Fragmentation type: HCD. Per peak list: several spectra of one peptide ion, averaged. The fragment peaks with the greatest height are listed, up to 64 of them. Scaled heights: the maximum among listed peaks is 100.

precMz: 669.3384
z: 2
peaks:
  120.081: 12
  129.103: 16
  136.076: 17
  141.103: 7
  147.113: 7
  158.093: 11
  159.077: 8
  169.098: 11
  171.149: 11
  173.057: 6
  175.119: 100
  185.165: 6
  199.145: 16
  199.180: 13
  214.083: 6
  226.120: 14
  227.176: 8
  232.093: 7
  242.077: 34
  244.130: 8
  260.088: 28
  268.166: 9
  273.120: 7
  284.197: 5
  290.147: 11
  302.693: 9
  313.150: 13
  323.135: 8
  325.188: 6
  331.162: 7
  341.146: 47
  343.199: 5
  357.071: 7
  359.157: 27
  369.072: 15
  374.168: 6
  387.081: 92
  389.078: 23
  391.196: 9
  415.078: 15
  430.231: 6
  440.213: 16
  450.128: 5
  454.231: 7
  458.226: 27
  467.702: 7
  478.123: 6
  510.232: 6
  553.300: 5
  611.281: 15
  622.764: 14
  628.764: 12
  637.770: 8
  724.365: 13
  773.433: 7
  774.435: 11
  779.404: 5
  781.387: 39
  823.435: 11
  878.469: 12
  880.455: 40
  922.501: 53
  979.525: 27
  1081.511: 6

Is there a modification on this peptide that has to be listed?
Yes, record carbamidomethylation on Y9.

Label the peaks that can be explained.
- 175.119: y1 +R
- 290.147: y2 +D
- 391.196: y3 +T
- 611.281: y4 +Y[Carbamidomethyl]
- 781.387: y6 +LG
- 880.455: y7 +V
- 979.525: y8 +V
- 173.057: b2 +DG
- 260.088: b3 +S
- 359.157: b4 +V
- 458.226: b5 +V
- 158.093: y1-NH3
- 273.120: y2-NH3
- 374.168: y3-NH3
- 242.077: b3-H2O
- 341.146: b4-H2O
- 440.213: b5-H2O
- 232.093: a3
- 331.162: a4
- 430.231: a5
- 171.149: internal-VV-CO
- 199.145: internal-VV
- 226.120: internal-GSV-H2O
- 244.130: internal-GSV
- 343.199: internal-GSVV
- 136.076: immonium Y

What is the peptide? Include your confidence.
DGSVVVLGY[Carbamidomethyl]TDR (very strong, 98%)

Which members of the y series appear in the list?
y1, y2, y3, y4, y6, y7 and y8.

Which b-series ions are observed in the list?
b2, b3, b4 and b5.